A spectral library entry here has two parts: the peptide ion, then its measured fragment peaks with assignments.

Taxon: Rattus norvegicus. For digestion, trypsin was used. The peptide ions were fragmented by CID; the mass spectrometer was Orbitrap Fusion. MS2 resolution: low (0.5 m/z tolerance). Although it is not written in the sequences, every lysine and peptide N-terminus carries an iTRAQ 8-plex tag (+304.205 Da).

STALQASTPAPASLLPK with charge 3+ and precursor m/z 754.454
312.2|6
340.3|7
411.2|13
412.2|4
431.3|4
451.3|2 (y1+)
489.3|2
539.2|10
540.3|2
547.4|6
548.4|100 (y2+)
549.5|24 (y2+ isotope)
550.4|4
596.3|7
596.6|4
597.4|4
623.4|4
650.3|3
651.3|6
652.6|3
653.4|39
654.4|11
661.5|16 (y3+)
662.5|3 (y3+ isotope)
688.0|2
695.4|2
698.5|5
699.0|44
699.5|38
700.0|9
700.5|4
719.5|3
724.4|6
725.5|2
734.5|2
735.4|3
736.5|15
737.4|8
737.7|3
738.5|2
744.5|4 (b13++)
774.6|11 (y4+)
775.7|4 (y4+ isotope)
790.6|3
801.0|8 (b14++)
801.5|9
802.0|4
805.1|3
805.6|5 (b5+)
806.0|2
817.9|3
820.9|2
832.5|2
833.6|10
834.1|9
834.6|4
835.1|3
848.5|3
849.1|3
849.6|25 (y14++)
850.5|17
857.5|24 (b15++)
858.0|16
858.5|7
859.0|2
862.1|27
862.5|23
863.0|11
863.6|4
865.0|2
865.5|47
866.0|3
866.5|24
867.5|6
873.7|2
926.1|11
926.6|8 (y16-H2O++)
927.2|5
944.6|2
945.8|4
961.7|2
962.7|20
963.7|9
979.1|2
1003.7|2
1007.4|2
1061.6|2
1062.7|3
1072.7|2
1118.8|3
1119.7|3
1175.7|3
1176.7|3
1197.8|3 (y9+)
1238.0|2
1270.0|2
1298.9|2 (y10+)
1499.0|2
1640.2|2
1849.1|2
Confidence: 0.98